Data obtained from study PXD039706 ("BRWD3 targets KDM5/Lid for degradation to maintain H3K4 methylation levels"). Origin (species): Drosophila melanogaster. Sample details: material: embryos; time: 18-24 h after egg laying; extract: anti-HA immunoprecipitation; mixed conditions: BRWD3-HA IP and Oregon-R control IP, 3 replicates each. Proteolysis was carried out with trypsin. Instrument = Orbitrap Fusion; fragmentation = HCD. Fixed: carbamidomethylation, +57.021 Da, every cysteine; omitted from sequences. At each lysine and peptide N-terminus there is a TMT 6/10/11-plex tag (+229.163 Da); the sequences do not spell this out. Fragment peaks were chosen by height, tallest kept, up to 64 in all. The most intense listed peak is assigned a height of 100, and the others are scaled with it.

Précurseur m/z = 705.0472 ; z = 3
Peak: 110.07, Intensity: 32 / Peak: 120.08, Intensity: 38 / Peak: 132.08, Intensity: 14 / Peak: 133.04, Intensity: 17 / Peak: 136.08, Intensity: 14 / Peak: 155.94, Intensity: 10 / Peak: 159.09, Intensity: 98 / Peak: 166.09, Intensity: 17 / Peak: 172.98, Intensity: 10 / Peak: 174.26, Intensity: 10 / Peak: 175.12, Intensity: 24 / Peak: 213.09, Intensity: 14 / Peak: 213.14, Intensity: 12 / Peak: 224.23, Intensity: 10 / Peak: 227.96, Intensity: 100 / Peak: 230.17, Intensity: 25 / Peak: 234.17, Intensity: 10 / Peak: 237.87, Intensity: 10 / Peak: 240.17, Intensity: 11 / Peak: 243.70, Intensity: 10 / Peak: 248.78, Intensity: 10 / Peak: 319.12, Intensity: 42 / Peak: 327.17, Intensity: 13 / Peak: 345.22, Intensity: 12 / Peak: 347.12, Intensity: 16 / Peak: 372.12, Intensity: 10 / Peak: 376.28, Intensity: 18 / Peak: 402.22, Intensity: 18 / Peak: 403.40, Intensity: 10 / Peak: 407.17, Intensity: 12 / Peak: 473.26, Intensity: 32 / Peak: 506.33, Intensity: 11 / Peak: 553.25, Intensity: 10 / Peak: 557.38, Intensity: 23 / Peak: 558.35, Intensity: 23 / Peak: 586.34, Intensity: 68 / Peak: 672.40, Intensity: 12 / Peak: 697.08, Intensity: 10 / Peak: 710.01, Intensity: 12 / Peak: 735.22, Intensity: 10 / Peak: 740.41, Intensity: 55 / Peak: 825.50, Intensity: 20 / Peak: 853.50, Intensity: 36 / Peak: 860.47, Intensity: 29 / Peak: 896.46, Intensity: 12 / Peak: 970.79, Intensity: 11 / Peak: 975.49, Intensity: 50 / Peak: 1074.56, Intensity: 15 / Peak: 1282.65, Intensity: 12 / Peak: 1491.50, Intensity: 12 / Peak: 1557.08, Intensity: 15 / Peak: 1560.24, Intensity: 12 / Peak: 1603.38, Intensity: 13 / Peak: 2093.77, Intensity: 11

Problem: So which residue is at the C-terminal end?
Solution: Arginine, R.

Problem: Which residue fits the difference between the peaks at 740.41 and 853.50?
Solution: The residue mass of leucine or isoleucine (L/I) is 113.08, which matches the gap of 113.09.

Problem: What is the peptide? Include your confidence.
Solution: GDALPGIWVDGMDVLAVR - 99%

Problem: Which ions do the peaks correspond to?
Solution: imm(W) (159.09); y1 (175.12); cleaved tag (230.17); y3 (345.22); b2 (402.22); b3 (473.26); y5 (557.38); a4 (558.35); b4 (586.34); y6 (672.40); b6 (740.41); a7 (825.50); b7 (853.50); y8 (860.47); y9 (975.49); y10 (1074.56)

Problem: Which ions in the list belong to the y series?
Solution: y1, y3, y5, y6, y8, y9 and y10.

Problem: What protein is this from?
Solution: Pyruvate dehydrogenase E1 component subunit alpha (Pdha1, Q7KVX1), residues 294 to 311 (shared; other genes: 1).